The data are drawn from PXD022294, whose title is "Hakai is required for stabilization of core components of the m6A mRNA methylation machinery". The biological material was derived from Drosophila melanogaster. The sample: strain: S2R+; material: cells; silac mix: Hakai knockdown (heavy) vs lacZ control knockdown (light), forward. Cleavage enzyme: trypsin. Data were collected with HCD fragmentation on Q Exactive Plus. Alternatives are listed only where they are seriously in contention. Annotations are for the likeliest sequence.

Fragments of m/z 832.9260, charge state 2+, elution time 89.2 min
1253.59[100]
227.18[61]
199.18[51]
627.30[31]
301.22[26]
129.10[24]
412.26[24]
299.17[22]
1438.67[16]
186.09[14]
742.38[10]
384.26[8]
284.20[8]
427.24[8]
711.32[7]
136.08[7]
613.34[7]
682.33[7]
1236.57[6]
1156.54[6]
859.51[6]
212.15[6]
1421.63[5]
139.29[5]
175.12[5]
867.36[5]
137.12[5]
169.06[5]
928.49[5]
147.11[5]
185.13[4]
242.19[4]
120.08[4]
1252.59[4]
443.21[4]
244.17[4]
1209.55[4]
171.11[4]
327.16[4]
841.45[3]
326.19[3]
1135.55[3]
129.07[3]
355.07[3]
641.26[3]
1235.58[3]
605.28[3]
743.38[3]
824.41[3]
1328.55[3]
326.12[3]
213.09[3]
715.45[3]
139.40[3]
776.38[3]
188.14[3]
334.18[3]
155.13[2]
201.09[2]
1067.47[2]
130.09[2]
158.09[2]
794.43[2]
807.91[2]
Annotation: 137.12 -> y1-H2O, 155.13 -> y1, 158.09 -> GQ-CO internal, 171.11 -> LG internal, 186.09 -> GQ internal, 199.18 -> a2, 212.15 -> y2, 227.18 -> b2, 284.20 -> b3, 299.17 -> LGQ internal, 326.12 -> PC[+125.0477] internal, 326.19 -> y3, 384.26 -> a4, 412.26 -> b4, 427.24 -> y4, 613.34 -> y6, 627.30 -> y11++, 641.26 -> PC[+125.0477]SVE internal, 682.33 -> y12-H2O++, 711.32 -> y13-NH3++, 742.38 -> y7, 776.38 -> y14++, 841.45 -> y8, 928.49 -> y9, 1156.54 -> y10, 1235.58 -> y11-H2O, 1236.57 -> y11-NH3, 1253.59 -> y11, 1438.67 -> y13
Shortlist: {"ILGQPC[+125.0477]SVESVTNGK[+8.0142]": "almost certain, 99%"}
Mass error: +2.6 ppm
Explained intensity: 71%
Protein match: Inositol-3-phosphate synthase (Inos, O97477)
Protein positions: 530-544
Observed mass: 1663.837 Da